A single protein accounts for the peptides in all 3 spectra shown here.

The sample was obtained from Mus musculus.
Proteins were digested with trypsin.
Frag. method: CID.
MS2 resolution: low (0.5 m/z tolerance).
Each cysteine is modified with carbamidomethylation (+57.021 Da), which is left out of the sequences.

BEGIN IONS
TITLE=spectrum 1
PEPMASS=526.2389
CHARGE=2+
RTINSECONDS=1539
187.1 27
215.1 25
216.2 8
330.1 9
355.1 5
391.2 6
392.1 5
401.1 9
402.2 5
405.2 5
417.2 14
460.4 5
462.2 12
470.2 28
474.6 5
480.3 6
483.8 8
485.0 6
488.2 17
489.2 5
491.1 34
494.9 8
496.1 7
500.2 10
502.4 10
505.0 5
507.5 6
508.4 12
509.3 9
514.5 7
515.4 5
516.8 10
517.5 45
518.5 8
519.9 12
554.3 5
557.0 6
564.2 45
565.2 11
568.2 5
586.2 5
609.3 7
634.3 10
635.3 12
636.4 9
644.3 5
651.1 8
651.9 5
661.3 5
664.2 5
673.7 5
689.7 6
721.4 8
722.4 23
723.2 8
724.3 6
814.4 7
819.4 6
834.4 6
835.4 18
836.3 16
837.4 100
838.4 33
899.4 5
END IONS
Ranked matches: {"DVDSAYM(+15.99)TK(+6.02)": "high"}
Matched peaks: y_7 at 837.4 | p-H2O^2 at 517.5 | y_4 at 564.2 | y_7+i at 838.4 | b_5-H2O at 470.2 | a_2 at 187.1 | b_2 at 215.1 | y_6 at 722.4 | b_5 at 488.2 | b_4 at 417.2 | y_5 at 635.3 | y_4+i at 565.2 | y_3 at 401.1 | b_3 at 330.1 | y_6+i at 723.2 | y_7-H2O at 819.4 | b_5+i at 489.2 | b_8 at 899.4

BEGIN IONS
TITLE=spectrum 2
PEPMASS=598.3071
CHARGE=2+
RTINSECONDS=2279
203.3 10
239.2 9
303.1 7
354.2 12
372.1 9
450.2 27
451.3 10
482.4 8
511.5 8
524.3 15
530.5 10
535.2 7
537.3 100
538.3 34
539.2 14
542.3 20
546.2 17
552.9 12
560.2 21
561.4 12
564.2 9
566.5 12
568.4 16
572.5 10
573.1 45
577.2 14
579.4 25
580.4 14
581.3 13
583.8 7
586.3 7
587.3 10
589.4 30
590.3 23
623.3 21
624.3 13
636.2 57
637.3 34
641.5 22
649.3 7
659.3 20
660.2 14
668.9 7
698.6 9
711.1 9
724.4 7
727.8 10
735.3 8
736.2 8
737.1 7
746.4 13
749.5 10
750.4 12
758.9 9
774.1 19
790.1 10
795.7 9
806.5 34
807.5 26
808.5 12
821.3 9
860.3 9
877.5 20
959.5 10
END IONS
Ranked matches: {"SSGSAGLVSFQR": "high"}
Matched peaks: y_4 at 537.3 | y_5 at 636.2 | y_7 at 806.5 | y_4+i at 538.3 | p-H2O^2 at 589.4 | y_3 at 450.2 | b_7 at 560.2 | b_7-H2O at 542.3 | b_8 at 659.3 | y_8 at 877.5 | b_9 at 746.4 | y_3+i at 451.3 | y_6 at 749.5 | b_5-H2O at 372.1 | y_10^2 at 511.5 | y_2 at 303.1

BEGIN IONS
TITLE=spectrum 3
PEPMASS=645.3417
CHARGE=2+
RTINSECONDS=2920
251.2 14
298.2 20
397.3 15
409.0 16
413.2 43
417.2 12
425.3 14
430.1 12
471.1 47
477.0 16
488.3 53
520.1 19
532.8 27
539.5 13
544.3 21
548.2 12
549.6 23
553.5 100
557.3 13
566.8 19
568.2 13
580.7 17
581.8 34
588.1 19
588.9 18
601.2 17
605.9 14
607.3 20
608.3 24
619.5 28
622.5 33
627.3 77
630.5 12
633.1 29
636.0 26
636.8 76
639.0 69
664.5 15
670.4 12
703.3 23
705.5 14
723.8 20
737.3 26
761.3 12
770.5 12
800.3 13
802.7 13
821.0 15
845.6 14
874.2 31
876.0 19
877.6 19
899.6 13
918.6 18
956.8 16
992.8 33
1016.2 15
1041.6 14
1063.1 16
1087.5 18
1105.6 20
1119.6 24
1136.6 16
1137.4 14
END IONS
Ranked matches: {"LALDM(+15.99)EIATYK(+6.02)": "high"}
Matched peaks: y_9^2 at 553.5 | y_4 at 488.3 | b_4 at 413.2 | b_3 at 298.2 | y_9 at 1105.6 | y_7 at 877.6 | y_9-H2O at 1087.5 | y_5 at 601.2 | y_3 at 417.2

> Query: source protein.
Keratin, type II cytoskeletal 1 (Krt1, P04104).

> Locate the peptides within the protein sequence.
SSGSAGLVSFQR (21-32), DVDSAYMTK (298-306), LALDMEIATYK (481-491).

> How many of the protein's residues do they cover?
32 of 637 residues; coverage 5%.